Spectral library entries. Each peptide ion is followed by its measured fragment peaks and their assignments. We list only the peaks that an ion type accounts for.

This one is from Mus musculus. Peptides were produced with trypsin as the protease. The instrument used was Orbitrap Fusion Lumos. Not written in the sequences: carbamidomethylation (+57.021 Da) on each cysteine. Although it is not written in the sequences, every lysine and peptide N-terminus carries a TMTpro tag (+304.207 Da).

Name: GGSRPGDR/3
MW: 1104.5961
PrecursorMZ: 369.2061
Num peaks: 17
112.087 220 imm R-NH3
158.092 156 y1-NH3
175.119 999 y1
222.613 82 y4 2+
270.108 179 int PGD
273.119 68 y2-NH3
305.214 139 tag ion
347.167 162 y3
362.236 101 b1
419.257 105 b2
426.209 90 y4-H2O
427.193 309 y4-NH3
444.220 910 y4
478.294 44 a3
506.290 47 b3
670.326 80 y6-NH3
727.347 192 y7-NH3
Est. probability: 0.99

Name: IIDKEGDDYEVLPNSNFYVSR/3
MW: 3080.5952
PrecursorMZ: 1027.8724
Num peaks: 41
136.075 63 imm Y
175.118 180 y1
202.082 31 int NS
212.102 85 int PN
245.123 35 y2-NH3
262.150 81 y2
281.124 34 int PNS-H2O
299.135 49 int PNS
305.214 182 tag ion
349.150 38 int SNF
361.219 46 y3
390.303 163 a1
413.177 62 int PNSN
418.298 294 b1
524.282 101 y4
531.382 94 b2
560.245 59 int PNSNF
632.890 31 b6 2+
646.408 268 b3
671.349 82 y5
768.367 54 y6-NH3
785.392 82 y6
829.449 63 b9 2+
872.424 129 y7
969.442 61 y8-NH3
986.466 109 y8
1065.507 37 y9-H2O
1066.496 109 y9-NH3
1083.519 999 y9
1196.603 368 y10
1295.672 218 y11
1379.799 109 b7
1424.712 91 y12
1494.826 272 b8
1587.775 409 y13
1702.804 189 y14
1758.937 137 a10
1786.931 491 b10
1874.851 132 y16
1886.000 214 b11
1999.082 105 b12
Est. probability: 0.99

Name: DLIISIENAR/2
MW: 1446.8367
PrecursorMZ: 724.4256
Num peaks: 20
158.092 191 y1-NH3
175.119 655 y1
229.129 96 y2-NH3
246.156 164 y2
305.214 674 tag ion
343.172 168 y3-NH3
360.198 405 y3
392.246 306 a1
420.240 373 b1
505.329 340 a2
533.324 307 b2
618.414 262 a3
646.408 475 b3
689.355 169 y6
759.492 197 b4
802.439 198 y7
828.513 179 b5-H2O
846.525 248 b5
915.522 173 y8
1028.607 999 y9
Est. probability: 0.99